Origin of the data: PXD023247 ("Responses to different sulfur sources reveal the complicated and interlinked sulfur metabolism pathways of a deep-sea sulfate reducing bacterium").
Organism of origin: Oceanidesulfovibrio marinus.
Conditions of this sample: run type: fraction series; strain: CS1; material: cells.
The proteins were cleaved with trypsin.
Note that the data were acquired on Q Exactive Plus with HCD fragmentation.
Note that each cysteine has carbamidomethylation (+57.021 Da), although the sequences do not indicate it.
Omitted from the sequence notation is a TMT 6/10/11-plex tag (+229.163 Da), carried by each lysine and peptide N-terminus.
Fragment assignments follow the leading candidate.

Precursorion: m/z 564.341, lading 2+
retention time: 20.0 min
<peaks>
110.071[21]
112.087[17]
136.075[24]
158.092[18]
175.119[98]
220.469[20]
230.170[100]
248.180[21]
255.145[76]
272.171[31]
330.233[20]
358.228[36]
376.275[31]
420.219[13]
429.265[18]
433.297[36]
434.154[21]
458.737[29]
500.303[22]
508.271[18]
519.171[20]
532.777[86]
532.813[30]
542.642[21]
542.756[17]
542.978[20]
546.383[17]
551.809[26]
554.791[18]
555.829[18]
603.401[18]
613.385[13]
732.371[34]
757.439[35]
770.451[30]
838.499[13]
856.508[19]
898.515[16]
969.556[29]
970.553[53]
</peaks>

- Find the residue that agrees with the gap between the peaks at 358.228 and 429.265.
  Between the peaks lies a gap of 71.037, matching alanine (A), for which the residue mass is 71.037.

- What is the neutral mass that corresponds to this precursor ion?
  1126.667 Da = 2 × (m/z − 1.00728).

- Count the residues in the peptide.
  Residues: 9.

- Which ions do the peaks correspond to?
  175.119	y1 +R
272.171	y2 +P
770.451	y8
358.228	b1 +Q
429.265	b2 +A
500.303	b3 +A
613.385	b4 +L
757.439	b6 +GS
856.508	b7 +V
158.092	y1-NH3
255.145	y2-NH3
838.499	b7-H2O
330.233	a1
555.829	parent-NH3++
112.087	imm. R-NH3
230.170	intact tag

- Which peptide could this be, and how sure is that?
  QAALGSVPR - very strong

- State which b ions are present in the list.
  b1, b2, b3, b4, b6 and b7.

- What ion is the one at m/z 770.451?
  The ion at m/z 770.451 is y8, corresponding to the last 8 residues (AALGSVPR), charge 1+.

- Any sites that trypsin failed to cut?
  No missed cleavages.

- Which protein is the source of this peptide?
  SDR family oxidoreductase (E8L03_01530, A0ABX6NAR6), residues 105 to 113 (other genes whose proteins hold it: 3).